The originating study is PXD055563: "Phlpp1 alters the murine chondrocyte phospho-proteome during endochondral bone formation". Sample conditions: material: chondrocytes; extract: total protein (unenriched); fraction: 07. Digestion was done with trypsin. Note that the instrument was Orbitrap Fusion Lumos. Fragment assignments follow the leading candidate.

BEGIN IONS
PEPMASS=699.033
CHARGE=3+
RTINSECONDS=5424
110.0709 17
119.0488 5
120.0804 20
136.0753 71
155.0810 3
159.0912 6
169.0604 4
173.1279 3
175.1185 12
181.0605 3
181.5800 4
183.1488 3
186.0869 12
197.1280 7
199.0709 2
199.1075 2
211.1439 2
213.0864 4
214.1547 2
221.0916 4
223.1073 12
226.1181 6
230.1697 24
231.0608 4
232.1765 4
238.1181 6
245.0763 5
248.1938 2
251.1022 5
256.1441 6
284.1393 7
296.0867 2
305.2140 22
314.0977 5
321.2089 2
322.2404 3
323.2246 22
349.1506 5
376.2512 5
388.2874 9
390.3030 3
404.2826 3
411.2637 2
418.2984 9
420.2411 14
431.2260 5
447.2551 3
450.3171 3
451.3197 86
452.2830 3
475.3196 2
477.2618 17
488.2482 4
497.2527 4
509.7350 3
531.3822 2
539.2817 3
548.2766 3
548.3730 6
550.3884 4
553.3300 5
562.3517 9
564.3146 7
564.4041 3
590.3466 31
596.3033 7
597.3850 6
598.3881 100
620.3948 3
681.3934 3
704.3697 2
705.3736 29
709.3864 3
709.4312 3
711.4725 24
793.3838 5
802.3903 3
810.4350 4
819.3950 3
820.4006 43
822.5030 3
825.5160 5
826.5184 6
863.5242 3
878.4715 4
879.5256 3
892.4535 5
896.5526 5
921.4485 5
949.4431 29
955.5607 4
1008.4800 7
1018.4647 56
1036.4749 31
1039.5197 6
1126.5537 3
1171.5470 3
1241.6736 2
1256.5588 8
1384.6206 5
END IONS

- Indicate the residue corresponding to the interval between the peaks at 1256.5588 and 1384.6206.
  The residue mass of glutamine (Q) is 128.0586, which matches the gap of 128.0618.

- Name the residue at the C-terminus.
  It is lysine (K).

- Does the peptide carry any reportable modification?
  Reportable modification: yes; a TMTpro tag on the N-terminus and a TMTpro tag on K13.

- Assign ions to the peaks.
  451.3197 y1, 598.3881 y2, 711.4725 y3, 896.5526 y5, 420.2411 b1, 477.2618 b2, 590.3466 b3, 705.3736 b4, 820.4006 b5, 949.4431 b6, 1036.4749 b7, 1256.5588 b9, 1384.6206 b10, 822.5030 y4-NH3, 879.5256 y5-NH3, 802.3903 b5-H2O, 1018.4647 b7-H2O, 562.3517 a3, 921.4485 a6, 1008.4800 a7, 186.0869 int. GQ, 221.0916 int. YG, 223.1073 int. SY-CO, 231.0608 int. DD, 245.0763 int. DE, 251.1022 int. SY, 349.1506 int. YGQ, 120.0804 imm F, 136.0753 imm Y, 305.2140 intact tag

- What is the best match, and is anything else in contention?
  - [TMTpro]-DGIDDESYGQIFK[TMTpro] (99%)